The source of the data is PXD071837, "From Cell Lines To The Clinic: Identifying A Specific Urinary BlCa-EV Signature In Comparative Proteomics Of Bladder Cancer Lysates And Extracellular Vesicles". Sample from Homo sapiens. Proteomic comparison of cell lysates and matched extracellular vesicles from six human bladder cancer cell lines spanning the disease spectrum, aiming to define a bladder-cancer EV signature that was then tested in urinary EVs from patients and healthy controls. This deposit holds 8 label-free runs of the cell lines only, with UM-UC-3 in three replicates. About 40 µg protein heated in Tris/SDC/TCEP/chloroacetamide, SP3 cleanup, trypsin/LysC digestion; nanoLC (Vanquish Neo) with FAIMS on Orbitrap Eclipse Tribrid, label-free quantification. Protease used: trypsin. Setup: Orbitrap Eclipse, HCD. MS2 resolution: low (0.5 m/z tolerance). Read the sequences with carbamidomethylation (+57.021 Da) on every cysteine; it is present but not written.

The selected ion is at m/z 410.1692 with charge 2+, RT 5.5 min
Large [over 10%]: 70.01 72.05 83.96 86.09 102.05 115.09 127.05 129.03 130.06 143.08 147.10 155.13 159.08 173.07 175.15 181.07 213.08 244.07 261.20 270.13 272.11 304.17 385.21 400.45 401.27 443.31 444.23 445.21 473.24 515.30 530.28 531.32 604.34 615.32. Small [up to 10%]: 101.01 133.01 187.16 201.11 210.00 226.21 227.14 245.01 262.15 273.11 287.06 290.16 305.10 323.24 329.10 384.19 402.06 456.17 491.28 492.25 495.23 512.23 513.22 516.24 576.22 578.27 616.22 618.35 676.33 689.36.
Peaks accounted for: 147.10 -> y1+, 261.20 -> y2+, 473.24 -> y4+, 530.28 -> y5+, 290.16 -> b2+, 444.23 -> b4+, 129.03 -> y1-H2O+, 456.17 -> y4-NH3+, 512.23 -> y5-H2O+, 513.22 -> y5-NH3+, 272.11 -> b2-H2O+, 329.10 -> b3-H2O+, 102.05 -> a1+, 401.27 -> prec-H2O++, 70.01 -> imm P, 445.21 -> b4+ iso1, 531.32 -> y5+ iso1
Top hit: ECGPDNK [confident, 99%]
Modified residues: only the fixed ones | Elemental formula: C31H50N10O14S | Monoisotopic mass: 818.3229 Da | Explained intensity: 39% | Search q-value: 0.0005 | Protein: Integrin alpha-3 (ITGA3, P26006) | Residues: 614-620 | Species: Homo sapiens